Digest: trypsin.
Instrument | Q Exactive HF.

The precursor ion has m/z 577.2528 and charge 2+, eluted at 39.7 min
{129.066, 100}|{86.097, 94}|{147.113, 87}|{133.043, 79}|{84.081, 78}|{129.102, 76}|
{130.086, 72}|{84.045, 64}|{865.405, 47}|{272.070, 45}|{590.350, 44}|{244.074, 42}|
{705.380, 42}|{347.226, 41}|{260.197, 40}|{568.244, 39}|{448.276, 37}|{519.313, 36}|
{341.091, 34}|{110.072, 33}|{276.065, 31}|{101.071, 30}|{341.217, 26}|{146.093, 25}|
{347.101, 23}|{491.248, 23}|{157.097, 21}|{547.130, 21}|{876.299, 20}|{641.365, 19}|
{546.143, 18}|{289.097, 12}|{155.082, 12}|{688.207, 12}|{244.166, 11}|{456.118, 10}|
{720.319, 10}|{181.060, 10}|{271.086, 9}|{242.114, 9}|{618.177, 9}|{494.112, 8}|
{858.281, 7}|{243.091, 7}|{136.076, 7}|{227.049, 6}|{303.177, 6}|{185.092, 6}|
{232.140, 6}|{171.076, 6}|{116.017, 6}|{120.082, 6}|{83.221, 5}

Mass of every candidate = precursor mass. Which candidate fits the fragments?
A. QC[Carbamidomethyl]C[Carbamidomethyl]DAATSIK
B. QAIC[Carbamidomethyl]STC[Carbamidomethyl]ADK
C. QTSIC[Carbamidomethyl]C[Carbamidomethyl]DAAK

The peptide is QC[Carbamidomethyl]C[Carbamidomethyl]DAATSIK (A). Tally of matched b and y ions: 9 for A, 1 for B and 1 for C.

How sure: secure
Assignments:
m/z 147.113: y1
m/z 260.197: y2
m/z 347.226: y3
m/z 448.276: y4
m/z 519.313: y5
m/z 590.350: y6
m/z 705.380: y7
m/z 865.405: y8
m/z 289.097: b2
m/z 129.102: y1-18
m/z 130.086: y1-17
m/z 271.086: b2-18
m/z 272.070: b2-17
m/z 546.143: b4-18
m/z 547.130: b4-17
m/z 876.299: b8-18
m/z 101.071: a1
m/z 568.244: prec-18^2+
m/z 276.065: C[Carbamidomethyl]D internal
m/z 347.101: C[Carbamidomethyl]DA internal
m/z 84.045: Q-17 immonium
m/z 84.081: K-17 immonium
m/z 86.097: L/I immonium
m/z 133.043: C(cam) immonium